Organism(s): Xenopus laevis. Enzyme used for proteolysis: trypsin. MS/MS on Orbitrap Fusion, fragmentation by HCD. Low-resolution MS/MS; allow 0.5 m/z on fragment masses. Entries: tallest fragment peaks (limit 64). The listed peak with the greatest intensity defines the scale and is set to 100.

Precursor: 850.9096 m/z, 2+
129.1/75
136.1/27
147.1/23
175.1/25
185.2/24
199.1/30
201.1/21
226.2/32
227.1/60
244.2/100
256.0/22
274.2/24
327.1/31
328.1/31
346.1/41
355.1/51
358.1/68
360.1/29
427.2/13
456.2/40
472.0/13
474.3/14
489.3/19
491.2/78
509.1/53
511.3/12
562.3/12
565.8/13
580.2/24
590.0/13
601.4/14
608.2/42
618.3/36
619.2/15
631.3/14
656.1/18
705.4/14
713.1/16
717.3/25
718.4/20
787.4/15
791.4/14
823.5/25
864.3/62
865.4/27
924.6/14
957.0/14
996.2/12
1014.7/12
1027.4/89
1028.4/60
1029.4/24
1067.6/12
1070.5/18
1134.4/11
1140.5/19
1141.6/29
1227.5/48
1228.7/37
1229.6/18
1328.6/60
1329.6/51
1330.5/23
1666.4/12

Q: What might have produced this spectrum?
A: ESGVTSLYFVEEGQR (0.99)

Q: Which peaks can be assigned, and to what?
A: 1027.4 (y8); 864.3 (y7); 1328.6 (y11); 1028.4 (y8 13C); 355.1 (b4-H2O); 1329.6 (y11 13C); 1227.5 (y10); 456.2 (b5-H2O); 1228.7 (y10 13C); 618.3 (y5); 199.1 (b2-H2O); 360.1 (y3); 136.1 (imm. Y); 865.4 (y7 13C); 175.1 (y1); 717.3 (y6); 274.2 (b3); 256.0 (b3-H2O); 1140.5 (y9); 489.3 (y4); 619.2 (y5 13C); 705.4 (y12-H2O^2); 474.3 (b5)

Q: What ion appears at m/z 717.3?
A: The peak at m/z 717.3 comes from y6, that is, the last 6 residues (VEEGQR), charge 1+.

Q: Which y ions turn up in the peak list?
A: y1, y3, y4, y5, y6, y7, y8, y9, y10 and y11.

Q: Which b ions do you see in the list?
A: b3 and b5.

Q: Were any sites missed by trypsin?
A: No site was missed.